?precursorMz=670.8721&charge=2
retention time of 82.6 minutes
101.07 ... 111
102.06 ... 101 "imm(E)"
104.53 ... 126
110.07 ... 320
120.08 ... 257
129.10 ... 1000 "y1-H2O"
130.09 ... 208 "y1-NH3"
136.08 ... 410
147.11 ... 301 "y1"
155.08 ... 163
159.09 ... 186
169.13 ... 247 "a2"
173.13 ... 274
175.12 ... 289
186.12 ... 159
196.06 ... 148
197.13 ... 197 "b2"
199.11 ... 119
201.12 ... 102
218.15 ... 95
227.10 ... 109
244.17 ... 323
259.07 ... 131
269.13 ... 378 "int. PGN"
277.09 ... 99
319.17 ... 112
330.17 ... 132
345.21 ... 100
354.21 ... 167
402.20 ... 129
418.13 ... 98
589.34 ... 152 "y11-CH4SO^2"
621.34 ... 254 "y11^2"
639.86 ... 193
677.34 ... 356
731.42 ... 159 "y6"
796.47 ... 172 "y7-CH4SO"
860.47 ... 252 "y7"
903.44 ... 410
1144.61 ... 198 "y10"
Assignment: VPGNIEAIRPM(+15.99)K
Confidence in the match: 0.90
Modifications: oxidation on M11
Chemical formula: C58H101N17O17S
Precursor error: +1.1 ppm
Cleavages seen: 5 of 11
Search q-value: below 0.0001
From protein: Cell shape-determining protein MreB (mreB, A0ABR4RLT1)
Protein positions: 67-78
Protein's organism: Bordetella bronchiseptica
Observed mass: 1339.730 Da
Order taken from the database: G3-I5, A7-M11

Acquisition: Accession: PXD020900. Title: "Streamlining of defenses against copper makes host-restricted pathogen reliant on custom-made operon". Species: Bordetella bronchiseptica. Recorded for this sample: material: cells; medium: Stainer-Scholte medium. Cleavage enzyme: trypsin. The instrument was Q Exactive.